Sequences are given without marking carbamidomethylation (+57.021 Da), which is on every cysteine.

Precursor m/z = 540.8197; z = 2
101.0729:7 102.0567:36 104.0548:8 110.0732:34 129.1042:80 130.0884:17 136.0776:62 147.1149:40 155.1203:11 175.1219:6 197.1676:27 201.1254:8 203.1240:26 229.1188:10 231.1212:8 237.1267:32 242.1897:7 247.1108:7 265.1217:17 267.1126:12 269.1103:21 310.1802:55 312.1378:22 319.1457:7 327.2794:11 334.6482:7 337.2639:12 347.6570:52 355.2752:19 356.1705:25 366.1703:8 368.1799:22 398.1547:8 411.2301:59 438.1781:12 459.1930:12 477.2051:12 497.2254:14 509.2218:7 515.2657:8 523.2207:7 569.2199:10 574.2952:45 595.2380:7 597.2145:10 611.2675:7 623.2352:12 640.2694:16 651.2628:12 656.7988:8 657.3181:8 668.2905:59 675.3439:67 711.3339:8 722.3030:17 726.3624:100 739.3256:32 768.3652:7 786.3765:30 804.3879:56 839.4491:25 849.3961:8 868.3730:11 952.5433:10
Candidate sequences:
1) KIIPNPEGGR - 65%
Observed mass: 1079.625 Da
Peak labels: y7+ at 726.36, Imm-E at 102.06, y8+ at 839.45, b3+ at 355.28, b3-H2O+ at 337.26, a3+ at 327.28, y9+ at 952.54, y5+ at 515.27, b2+ at 242.19, y1+ at 175.12

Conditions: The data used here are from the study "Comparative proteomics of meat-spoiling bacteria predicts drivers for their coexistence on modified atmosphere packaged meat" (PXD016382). Protein cleavage by trypsin. Spectra from Q Exactive HF-X, fragmentation method HCD.